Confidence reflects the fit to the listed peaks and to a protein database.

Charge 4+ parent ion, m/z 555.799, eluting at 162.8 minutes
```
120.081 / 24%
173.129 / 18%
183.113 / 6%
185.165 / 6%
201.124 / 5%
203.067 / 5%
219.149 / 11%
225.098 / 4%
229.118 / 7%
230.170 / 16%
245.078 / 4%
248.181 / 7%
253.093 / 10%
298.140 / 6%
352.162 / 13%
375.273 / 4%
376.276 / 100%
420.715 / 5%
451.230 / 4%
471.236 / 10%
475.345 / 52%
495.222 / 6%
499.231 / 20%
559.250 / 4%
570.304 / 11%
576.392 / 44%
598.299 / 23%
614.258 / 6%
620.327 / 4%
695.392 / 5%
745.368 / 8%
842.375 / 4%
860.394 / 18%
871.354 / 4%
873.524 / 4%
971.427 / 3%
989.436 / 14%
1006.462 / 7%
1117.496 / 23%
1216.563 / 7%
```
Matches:
  FVDHVFDEQVIDSLTVK[+229.1629] - 0.99
Mods: a TMT 6/10/11-plex tag on K17 | Calculated mass: 2219.1677 Da | Backbone bonds with an ion: 10 of 16 | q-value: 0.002 | Source protein: Dolichyl-diphosphooligosaccharide--protein glycosyltransferase subunit 1 (RPN1, P04843) | Residues: 355-371 | Observed mass: 2219.167 Da
Annotation: [(376.276, "y1"), (475.345, "y2"), (576.392, "y3"), (499.231, "b4"), (598.299, "b5"), (745.368, "b6"), (860.394, "b7"), (989.436, "b8"), (495.222, "b8²⁺"), (1117.496, "b9"), (559.250, "b9²⁺"), (1216.563, "b10"), (873.524, "y6-H2O"), (971.427, "b8-H2O"), (219.149, "a2"), (471.236, "a4"), (570.304, "a5"), (173.129, "int. SL-CO"), (183.113, "int. SL-H2O"), (201.124, "int. SL"), (203.067, "int. DS"), (225.098, "int. DH-CO"), (229.118, "int. ID"), (245.078, "int. DE"), (253.093, "int. DH"), (352.162, "int. VDH"), (451.230, "int. VDHV"), (120.081, "imm F"), (230.170, "cleaved tag")]

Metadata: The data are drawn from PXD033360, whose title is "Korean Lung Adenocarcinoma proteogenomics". organism=Homo sapiens. The sample: material: lung tissue; clinical group: never-smoker lung adenocarcinoma without EGFR or ALK alteration; extract: tryptic peptides, high-pH reversed-phase fraction, global proteome; fraction: 10. Digested with trypsin. Which instrument and fragmentation? Q Exactive and HCD.